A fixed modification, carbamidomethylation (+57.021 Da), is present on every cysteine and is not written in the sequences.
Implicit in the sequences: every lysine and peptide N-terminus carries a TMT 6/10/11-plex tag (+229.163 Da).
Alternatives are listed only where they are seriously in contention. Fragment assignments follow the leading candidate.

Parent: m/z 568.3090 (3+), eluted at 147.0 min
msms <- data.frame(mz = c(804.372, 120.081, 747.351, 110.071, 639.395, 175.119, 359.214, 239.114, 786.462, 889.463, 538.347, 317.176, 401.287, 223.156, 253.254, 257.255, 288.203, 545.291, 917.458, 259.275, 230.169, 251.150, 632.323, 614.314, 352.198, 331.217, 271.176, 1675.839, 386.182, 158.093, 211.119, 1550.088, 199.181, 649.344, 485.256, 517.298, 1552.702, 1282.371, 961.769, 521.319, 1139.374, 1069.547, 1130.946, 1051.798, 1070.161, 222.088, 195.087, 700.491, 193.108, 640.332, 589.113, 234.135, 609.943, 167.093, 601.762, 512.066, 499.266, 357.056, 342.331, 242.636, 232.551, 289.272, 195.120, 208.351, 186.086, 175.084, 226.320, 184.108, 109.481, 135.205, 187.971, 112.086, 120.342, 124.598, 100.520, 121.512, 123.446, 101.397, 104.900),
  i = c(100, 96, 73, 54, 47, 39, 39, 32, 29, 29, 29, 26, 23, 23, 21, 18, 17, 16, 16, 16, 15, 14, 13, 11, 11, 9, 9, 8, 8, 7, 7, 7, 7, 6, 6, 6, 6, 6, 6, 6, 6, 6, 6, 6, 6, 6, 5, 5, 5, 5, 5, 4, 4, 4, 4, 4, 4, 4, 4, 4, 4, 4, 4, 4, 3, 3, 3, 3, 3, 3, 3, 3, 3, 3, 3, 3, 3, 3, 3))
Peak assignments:
804.37: b5
120.08: immonium F
747.35: b4
110.07: immonium H
639.40: y5
175.12: y1
359.21: b1
239.11: internal-TH
786.46: y6
889.46: a6
538.35: y4
401.29: y3
223.16: internal-HI-CO
288.20: y2
545.29: b2
917.46: b6
230.17: whole tag
251.15: internal-HI
632.32: b3
614.31: b3-H2O
352.20: internal-THI
331.22: a1
271.18: y2-NH3
386.18: internal-FTH
158.09: y1-NH3
211.12: internal-TH-CO
517.30: a2
521.32: y4-NH3
499.27: internal-LFTH
112.09: immonium R-NH3
Possible sequences:
  EWSDGLFTHILR | near certain
Modifications: only the fixed ones; Chemical formula: C76[13C]4H120N19[15N]O21; Monoisotopic mass: 1701.9041 Da; Precursor mass error: +0.6 ppm; Organism: Mytilus galloprovincialis; Precursor neutral mass: 1701.905 Da

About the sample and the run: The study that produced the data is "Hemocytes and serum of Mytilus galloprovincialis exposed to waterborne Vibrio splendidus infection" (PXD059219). Sample from Mytilus galloprovincialis. Sample conditions: run type: fraction series; material: hemocytes; tmt mix: 5 control and 5 Vibrio splendidus infected pools; fraction: high pH fraction 6. Digested with trypsin. Which instrument? LTQ Orbitrap Elite.